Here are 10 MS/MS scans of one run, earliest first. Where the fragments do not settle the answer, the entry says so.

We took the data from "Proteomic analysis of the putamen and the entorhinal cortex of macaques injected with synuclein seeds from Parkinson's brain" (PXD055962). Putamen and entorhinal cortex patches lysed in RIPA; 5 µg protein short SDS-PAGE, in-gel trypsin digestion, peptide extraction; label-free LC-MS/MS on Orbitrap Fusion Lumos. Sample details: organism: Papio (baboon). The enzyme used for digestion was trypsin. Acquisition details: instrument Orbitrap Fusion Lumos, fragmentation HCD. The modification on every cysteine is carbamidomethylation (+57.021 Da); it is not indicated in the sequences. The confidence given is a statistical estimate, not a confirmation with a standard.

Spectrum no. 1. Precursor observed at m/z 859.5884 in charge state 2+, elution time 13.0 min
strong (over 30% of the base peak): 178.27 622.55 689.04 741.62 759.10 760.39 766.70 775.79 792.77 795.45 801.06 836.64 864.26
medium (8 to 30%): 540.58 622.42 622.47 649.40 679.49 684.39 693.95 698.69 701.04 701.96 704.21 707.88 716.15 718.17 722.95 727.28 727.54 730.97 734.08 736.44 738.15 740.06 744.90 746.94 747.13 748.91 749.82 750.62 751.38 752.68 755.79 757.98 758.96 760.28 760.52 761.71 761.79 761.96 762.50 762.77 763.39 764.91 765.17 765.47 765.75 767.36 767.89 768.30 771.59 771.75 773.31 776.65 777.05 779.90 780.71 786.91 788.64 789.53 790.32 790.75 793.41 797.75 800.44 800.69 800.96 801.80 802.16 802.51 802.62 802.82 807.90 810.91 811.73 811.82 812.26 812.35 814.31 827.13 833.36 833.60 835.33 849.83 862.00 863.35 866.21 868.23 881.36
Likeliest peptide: no reliable match
Neutral mass: 1717.162 Da

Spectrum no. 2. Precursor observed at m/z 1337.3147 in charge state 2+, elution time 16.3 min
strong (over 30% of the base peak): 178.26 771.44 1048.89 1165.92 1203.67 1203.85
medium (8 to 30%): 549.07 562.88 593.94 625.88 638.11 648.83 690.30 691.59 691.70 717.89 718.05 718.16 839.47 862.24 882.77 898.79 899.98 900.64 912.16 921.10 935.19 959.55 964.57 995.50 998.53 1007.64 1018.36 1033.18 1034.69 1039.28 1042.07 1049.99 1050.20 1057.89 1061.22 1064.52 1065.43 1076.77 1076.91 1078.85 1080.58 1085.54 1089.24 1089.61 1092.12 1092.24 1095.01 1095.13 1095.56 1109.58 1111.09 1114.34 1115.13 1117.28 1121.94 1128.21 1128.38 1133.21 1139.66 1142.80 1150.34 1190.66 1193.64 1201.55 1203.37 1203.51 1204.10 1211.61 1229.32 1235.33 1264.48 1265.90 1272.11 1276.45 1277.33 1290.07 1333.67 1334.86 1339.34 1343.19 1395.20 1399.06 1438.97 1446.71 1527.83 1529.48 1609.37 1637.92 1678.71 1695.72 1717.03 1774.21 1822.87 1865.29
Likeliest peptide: no reliable match
Neutral mass: 2672.615 Da

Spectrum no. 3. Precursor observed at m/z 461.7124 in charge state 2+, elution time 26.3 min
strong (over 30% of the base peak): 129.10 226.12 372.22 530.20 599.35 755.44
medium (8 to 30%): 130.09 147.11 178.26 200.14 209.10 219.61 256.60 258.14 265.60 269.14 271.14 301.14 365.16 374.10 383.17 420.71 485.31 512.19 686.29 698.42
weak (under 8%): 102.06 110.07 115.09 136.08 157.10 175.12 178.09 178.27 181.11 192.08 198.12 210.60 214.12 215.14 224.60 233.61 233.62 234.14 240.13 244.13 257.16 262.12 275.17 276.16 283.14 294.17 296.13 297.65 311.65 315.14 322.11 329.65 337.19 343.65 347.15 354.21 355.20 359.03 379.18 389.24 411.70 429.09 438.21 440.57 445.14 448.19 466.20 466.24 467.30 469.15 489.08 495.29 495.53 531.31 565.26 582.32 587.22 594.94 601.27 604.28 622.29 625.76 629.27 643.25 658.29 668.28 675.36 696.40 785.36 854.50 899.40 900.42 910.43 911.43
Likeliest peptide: no peptide assigned
Neutral mass: 921.410 Da
Some peaks fit a peptide that may have been co-isolated: AHSSM[Oxidation]VGVNLPQK, 3+, precursor 461.91. Ions: y1 147.11, b2 209.10, y2 275.17, b3 296.13, y3 372.22, b4 383.17, y4 485.31, b5 530.20, y5 599.35, b6 629.27, b7 686.29, y6 698.42, y7 755.44, b8 785.36, y8 854.50, b9 899.40

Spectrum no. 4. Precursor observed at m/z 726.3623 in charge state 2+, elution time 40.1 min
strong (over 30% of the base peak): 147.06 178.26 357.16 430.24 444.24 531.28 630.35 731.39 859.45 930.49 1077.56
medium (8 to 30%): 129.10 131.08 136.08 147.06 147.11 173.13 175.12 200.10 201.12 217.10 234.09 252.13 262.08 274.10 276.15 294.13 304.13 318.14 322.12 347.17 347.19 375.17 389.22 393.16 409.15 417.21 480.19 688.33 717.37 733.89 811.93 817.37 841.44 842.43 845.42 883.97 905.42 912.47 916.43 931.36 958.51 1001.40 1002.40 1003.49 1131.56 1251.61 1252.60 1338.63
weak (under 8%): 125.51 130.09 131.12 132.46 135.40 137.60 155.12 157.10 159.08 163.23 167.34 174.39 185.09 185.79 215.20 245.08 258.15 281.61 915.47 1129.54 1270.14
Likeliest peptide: no peptide assigned
Neutral mass: 1450.710 Da

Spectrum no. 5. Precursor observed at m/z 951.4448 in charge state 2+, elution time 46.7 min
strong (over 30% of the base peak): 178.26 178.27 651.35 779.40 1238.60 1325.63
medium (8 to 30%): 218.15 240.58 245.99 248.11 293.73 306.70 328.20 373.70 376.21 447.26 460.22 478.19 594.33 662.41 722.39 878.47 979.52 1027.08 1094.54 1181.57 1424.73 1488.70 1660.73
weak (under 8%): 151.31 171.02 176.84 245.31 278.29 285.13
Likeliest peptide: unknown
Neutral mass: 1900.875 Da

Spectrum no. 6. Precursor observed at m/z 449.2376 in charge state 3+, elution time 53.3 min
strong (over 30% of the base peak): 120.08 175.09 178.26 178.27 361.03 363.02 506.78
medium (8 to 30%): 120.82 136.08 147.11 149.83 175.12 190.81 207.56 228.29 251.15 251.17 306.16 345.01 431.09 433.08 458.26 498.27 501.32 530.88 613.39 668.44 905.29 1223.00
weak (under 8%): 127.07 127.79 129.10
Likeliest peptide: FWPAIDDGLRR
Conf.: 0.80
Runners-up: other, 0.20
Neutral mass: 1344.691 Da
What each peak is:
- y1, 175.12
- y4, 501.32
- y4++, 251.17
- y8++, 458.26
- y9++, 506.78
- y9-NH3++, 498.27
- a2, 306.16
- immonium F, 120.08

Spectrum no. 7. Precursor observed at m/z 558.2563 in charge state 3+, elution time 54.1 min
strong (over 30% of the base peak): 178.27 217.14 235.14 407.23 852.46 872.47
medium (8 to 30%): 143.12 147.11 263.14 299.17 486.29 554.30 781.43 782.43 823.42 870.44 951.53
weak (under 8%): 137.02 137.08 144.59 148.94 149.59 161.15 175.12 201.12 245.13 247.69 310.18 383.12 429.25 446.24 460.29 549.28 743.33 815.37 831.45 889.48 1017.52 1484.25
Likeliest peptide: not identified
Neutral mass: 1671.747 Da
Some peaks fit a peptide that may have been co-isolated: YVANIFPYK, 2+, precursor 557.80. Ions: y1 147.11, b2 263.14, y2 310.18, y3 407.23, y4 554.30, y6 781.43, y7 852.46, y8 951.53

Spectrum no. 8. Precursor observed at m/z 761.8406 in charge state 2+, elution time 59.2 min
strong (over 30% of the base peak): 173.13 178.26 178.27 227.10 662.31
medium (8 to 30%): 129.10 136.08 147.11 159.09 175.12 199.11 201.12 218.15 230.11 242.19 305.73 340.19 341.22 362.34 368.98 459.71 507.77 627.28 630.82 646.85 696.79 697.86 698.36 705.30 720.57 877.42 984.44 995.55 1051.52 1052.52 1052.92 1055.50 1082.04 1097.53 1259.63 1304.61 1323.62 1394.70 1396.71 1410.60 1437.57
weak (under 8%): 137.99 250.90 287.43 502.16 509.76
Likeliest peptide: not identified
Neutral mass: 1521.667 Da

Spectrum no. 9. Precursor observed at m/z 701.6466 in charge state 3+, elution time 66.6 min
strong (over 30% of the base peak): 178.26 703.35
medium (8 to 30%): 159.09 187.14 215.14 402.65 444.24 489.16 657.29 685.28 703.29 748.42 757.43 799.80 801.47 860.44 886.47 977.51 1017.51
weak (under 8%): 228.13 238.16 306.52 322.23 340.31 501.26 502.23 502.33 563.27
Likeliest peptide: no peptide assigned
Neutral mass: 2101.918 Da

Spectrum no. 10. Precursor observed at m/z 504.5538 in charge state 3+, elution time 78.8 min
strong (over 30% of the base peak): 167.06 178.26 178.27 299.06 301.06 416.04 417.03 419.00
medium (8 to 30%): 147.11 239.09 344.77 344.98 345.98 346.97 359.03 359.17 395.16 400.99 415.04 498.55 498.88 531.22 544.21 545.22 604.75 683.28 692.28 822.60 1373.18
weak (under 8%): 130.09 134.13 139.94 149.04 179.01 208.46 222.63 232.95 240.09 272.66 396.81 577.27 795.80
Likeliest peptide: unknown
Neutral mass: 1510.640 Da